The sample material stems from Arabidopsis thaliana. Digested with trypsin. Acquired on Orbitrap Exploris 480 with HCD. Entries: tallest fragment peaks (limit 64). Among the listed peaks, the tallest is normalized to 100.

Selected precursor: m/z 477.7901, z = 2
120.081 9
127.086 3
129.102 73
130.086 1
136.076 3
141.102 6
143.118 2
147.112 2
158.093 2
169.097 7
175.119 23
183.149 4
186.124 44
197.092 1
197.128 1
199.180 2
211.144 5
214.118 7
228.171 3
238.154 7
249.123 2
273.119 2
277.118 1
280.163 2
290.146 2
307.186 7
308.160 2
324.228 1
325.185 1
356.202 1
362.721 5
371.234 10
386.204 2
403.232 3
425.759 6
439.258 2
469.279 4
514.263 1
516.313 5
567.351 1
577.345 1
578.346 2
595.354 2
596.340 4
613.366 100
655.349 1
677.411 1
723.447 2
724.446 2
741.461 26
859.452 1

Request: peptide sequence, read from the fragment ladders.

Given a precursor m/z of 477.7901 and a charge of 2+, the neutral mass equals 953.566 Da.

y ladder (C-terminus first), start = water + proton (19.018):
y1 175.119: +156.101 = R
y2 290.146: +115.027 = D
y3 403.232: +113.086 = L/I
y4 516.313: +113.081 = L/I
y5 613.366: +97.053 = P
y6 741.461: +128.095 = K
From: last y ion; to: whole peptide (MH+); difference: 213.11 = a mass that would fit G + R, or N + V

The steps fix <213.11>KPLLDR, where a mass stands for residues that they leave open. I and L are not distinguished.

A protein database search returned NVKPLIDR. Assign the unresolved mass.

The gap of 213.11 is NV, calculated 213.111.
The whole peptide comes to 953.566 Da, against 953.566 measured.

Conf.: almost certain
Peak annotations: 158.093 y1-NH3 | 175.119 y1 | 183.149 PL-CO internal | 186.124 a2 | 197.092 b2-NH3 | 211.144 PL internal | 214.118 b2 | 228.171 VK internal | 273.119 y2-NH3 | 290.146 y2 | 307.186 y5^2 | 324.228 PLI internal | 325.185 b3-NH3 | 362.721 y6-NH3^2 | 371.234 y6^2 | 386.204 y3-NH3 | 403.232 y3 | 439.258 PLID internal | 469.279 p-NH3^2 | 516.313 y4 | 595.354 y5-H2O | 596.340 y5-NH3 | 613.366 y5 | 723.447 y6-H2O | 741.461 y6